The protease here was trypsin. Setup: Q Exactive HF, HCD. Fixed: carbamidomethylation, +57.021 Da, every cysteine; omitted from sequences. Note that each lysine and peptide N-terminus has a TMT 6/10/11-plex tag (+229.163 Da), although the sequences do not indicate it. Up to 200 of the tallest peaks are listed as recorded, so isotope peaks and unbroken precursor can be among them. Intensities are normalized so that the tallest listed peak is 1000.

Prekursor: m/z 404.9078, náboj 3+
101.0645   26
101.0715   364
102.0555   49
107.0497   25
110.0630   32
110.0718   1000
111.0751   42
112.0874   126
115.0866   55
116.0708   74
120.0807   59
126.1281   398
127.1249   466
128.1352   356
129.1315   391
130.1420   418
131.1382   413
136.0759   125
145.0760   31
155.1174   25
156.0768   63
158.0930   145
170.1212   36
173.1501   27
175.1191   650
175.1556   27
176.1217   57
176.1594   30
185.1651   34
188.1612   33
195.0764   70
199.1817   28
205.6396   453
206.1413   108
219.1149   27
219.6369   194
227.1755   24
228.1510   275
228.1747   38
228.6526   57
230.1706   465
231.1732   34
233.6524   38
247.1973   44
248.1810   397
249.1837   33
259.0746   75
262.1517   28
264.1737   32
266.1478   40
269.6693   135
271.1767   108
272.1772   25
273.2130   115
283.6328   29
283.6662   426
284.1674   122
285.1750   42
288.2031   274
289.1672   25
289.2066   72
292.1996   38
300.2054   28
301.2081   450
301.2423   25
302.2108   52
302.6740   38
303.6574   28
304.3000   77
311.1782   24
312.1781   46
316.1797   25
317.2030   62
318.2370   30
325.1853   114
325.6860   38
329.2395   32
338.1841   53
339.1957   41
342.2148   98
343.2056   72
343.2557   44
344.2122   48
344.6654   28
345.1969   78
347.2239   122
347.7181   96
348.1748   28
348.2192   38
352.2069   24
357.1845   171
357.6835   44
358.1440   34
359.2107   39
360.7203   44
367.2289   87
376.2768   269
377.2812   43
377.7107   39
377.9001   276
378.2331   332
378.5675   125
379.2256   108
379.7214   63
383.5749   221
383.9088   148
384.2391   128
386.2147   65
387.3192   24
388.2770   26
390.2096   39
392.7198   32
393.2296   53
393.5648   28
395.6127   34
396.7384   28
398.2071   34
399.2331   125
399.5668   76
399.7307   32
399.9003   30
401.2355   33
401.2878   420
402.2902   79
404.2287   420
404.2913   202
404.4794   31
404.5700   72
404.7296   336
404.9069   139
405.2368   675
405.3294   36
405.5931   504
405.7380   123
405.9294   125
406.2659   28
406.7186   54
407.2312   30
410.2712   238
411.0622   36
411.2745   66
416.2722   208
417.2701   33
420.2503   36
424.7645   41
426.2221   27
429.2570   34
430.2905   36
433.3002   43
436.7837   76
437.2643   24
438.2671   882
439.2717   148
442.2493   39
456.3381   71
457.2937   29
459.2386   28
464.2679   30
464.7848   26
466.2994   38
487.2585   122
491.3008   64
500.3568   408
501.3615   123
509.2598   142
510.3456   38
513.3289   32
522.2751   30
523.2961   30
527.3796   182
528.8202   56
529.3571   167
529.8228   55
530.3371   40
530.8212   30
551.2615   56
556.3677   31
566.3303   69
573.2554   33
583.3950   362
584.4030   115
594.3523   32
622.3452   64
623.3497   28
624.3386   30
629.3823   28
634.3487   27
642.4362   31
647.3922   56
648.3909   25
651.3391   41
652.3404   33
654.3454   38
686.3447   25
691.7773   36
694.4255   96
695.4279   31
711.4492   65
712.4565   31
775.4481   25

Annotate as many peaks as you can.
175.1191 → y1 +R
288.2031 → y2 +L
401.2878 → y3 +L
500.3568 → y4 +V
647.3922 → y5 +M(+15.99)
775.4481 → y6 +Q
301.2081 → b1 +A
438.2671 → b2 +H
219.6369 → b2++
566.3303 → b3 +Q
283.6662 → b3++
357.1845 → b4++ +M(+15.99)
406.7186 → b5++ +V
158.0930 → y1-NH3
271.1767 → y2-NH3
583.3950 → y5-CH4SO
711.4492 → y6-CH4SO
348.1748 → b4-H2O++
398.2071 → b5-NH3++
273.2130 → a1
410.2712 → a2
383.5749 → parent-CH4SO+++
399.2331 → parent-NH3+++
404.9069 → parent+++
199.1817 → int. LL-CO
227.1755 → int. LL
101.0715 → imm Q
110.0718 → imm H
112.0874 → imm R-NH3
230.1706 → intact tag
126.1281 → reporter ion
127.1249 → reporter ion
128.1352 → reporter ion
129.1315 → reporter ion
130.1420 → reporter ion
131.1382 → reporter ion
111.0751 → imm H 13C
176.1217 → y1 13C
231.1732 → intact tag 13C
272.1772 → y2-NH3 13C
284.1674 → b3++ 13C
289.2066 → y2 13C
302.2108 → b1 13C
357.6835 → b4++ 13C
383.9088 → parent-CH4SO+++ 13C
399.5668 → parent-NH3+++ 13C
399.9003 → parent-NH3+++ 13C2
402.2902 → y3 13C
411.2745 → a2 13C
439.2717 → b2 13C
501.3615 → y4 13C
584.4030 → y5-CH4SO 13C
648.3909 → y5 13C
712.4565 → y6-CH4SO 13C

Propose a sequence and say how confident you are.
AHQM(+15.99)VLLR
Posterior probability: 0.99